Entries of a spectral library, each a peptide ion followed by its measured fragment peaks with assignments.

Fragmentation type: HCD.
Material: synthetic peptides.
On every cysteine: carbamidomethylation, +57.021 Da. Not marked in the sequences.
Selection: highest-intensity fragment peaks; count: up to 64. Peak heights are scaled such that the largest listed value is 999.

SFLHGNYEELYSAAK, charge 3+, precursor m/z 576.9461
120.0810	53	F immonium
136.0759	406	Y immonium
147.1131	55	y1
207.1129	258	a2
218.1499	103	y2
235.1077	80	b2
241.0817	44	int(EE-H2O)
249.1600	38	?
251.1506	34	int(LH)
259.0917	46	int(EE)
270.1446	83	y5 2+
289.1871	104	y3
293.1133	66	int(YE)
326.6871	101	y6 2+
376.2191	444	y4
387.6825	109	?
392.6740	31	?
393.1767	38	int(YSAA)
396.1956	564	?
401.6811	47	b7-NH3 2+
410.1928	85	b7 2+
452.2040	85	?
460.7168	187	?
465.7082	55	b8-H2O 2+
466.2016	84	b8-NH3 2+
474.7141	189	b8 2+
485.2514	68	b4
516.7288	32	?
521.7181	39	?
525.2380	45	?
528.2534	35	y9-H2O 2+
530.2305	60	b9-H2O 2+
530.7261	88	b9-NH3 2+
539.2872	999	y5
539.7372	62	?
542.2711	34	b5
565.2661	36	?
567.8397	34	?
570.9432	33	parent-H2O 3+
595.7748	33	b10 2+
639.2909	79	b6-NH3
652.3669	667	y6
656.3154	241	b6
691.3210	52	y12 2+
714.3232	41	?
730.3598	39	?
738.8598	61	y13-H2O 2+
747.8655	134	y13 2+
763.3992	112	y7-H2O
769.4942	80	?
781.4095	882	y7
791.3848	63	a7
801.3635	34	b7-H2O
802.3536	47	b7-NH3
819.3787	455	b7
856.5241	49	?
874.4319	33	?
892.4427	73	y8-H2O
910.4520	122	y8
931.3995	35	b8-NH3
948.4224	263	b8
1060.4402	38	b9-NH3
1077.4645	394	b9
1190.5533	66	b10
How sure: confident, 99%